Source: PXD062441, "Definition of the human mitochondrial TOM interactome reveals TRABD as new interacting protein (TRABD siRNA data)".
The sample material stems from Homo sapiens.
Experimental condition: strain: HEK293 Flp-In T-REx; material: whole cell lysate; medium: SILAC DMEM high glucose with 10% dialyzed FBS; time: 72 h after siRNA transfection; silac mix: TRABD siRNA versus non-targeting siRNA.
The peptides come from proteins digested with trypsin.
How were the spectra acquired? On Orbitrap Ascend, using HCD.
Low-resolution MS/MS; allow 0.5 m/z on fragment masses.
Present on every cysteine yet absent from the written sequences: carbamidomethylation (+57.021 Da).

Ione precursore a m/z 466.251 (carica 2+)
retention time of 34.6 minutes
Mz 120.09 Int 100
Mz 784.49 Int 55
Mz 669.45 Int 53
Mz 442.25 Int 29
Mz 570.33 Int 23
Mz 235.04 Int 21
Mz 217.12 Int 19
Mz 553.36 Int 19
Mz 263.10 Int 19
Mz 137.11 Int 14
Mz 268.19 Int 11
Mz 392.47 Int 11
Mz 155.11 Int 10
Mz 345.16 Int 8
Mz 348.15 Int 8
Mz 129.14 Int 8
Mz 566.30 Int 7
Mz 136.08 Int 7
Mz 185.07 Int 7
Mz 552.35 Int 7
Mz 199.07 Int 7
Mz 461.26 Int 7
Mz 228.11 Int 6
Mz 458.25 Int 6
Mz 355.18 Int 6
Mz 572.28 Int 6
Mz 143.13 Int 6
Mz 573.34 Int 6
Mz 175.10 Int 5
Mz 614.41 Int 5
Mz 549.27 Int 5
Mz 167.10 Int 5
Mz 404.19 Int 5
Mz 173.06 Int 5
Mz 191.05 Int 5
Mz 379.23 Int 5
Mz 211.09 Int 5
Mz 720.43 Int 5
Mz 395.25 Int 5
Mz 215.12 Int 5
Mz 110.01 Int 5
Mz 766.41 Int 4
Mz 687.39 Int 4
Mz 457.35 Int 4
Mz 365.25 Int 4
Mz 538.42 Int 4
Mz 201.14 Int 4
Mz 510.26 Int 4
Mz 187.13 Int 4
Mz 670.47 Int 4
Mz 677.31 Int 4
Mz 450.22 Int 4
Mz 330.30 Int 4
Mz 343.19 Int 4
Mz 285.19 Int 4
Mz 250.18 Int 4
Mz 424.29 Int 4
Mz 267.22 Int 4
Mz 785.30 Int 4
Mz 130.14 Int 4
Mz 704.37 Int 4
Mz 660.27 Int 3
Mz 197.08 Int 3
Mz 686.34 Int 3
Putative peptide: FDVQSSLK[Label:13C(6)15N(2)]
Confidence: 0.99
Elemental formula: C35[13C]6H66N8[15N]2O14
Calculated mass: 930.4902 Da
Matched intensity: 47%
Bond coverage: 7 of 7
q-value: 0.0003
Taxon: Homo sapiens
Precursor neutral mass: 930.487 Da
Order not fixed by the main ion series: none
Labelled peaks:
Mz 120.09 Int 100 (none)
Mz 784.49 Int 55 (y7+)
Mz 669.45 Int 53 (y6+)
Mz 442.25 Int 29 (y4+)
Mz 570.33 Int 23 (y5+)
Mz 235.04 Int 21 (a2+)
Mz 217.12 Int 19 (none)
Mz 553.36 Int 19 (y5-NH3+)
Mz 263.10 Int 19 (b2+)
Mz 137.11 Int 14 (y1-H2O+)
Mz 268.19 Int 11 (y2+)
Mz 392.47 Int 11 (none)
Mz 155.11 Int 10 (y1+)
Mz 345.16 Int 8 (b3-NH3+)
Mz 348.15 Int 8 (none)
Mz 129.14 Int 8 (none)
Mz 566.30 Int 7 (none)
Mz 136.08 Int 7 (none)
Mz 185.07 Int 7 (none)
Mz 552.35 Int 7 (y5-H2O+)
Mz 199.07 Int 7 (none)
Mz 461.26 Int 7 (none)
Mz 228.11 Int 6 (none)
Mz 458.25 Int 6 (none)
Mz 355.18 Int 6 (y3+)
Mz 572.28 Int 6 (none)
Mz 143.13 Int 6 (none)
Mz 573.34 Int 6 (none)
Mz 175.10 Int 5 (none)
Mz 614.41 Int 5 (none)
Mz 549.27 Int 5 (a5+)
Mz 167.10 Int 5 (none)
Mz 404.19 Int 5 (none)
Mz 173.06 Int 5 (none)
Mz 191.05 Int 5 (none)
Mz 379.23 Int 5 (none)
Mz 211.09 Int 5 (none)
Mz 720.43 Int 5 (none)
Mz 395.25 Int 5 (none)
Mz 215.12 Int 5 (none)
Mz 110.01 Int 5 (none)
Mz 766.41 Int 4 (y7-H2O+)
Mz 687.39 Int 4 (none)
Mz 457.35 Int 4 (none)
Mz 365.25 Int 4 (none)
Mz 538.42 Int 4 (none)
Mz 201.14 Int 4 (none)
Mz 510.26 Int 4 (none)
Mz 187.13 Int 4 (none)
Mz 670.47 Int 4 (y6+ 13C)
Mz 677.31 Int 4 (none)
Mz 450.22 Int 4 (none)
Mz 330.30 Int 4 (none)
Mz 343.19 Int 4 (none)
Mz 285.19 Int 4 (none)
Mz 250.18 Int 4 (y2-H2O+)
Mz 424.29 Int 4 (y4-H2O+)
Mz 267.22 Int 4 (none)
Mz 785.30 Int 4 (y7+ 13C)
Mz 130.14 Int 4 (none)
Mz 704.37 Int 4 (none)
Mz 660.27 Int 3 (none)
Mz 197.08 Int 3 (none)
Mz 686.34 Int 3 (none)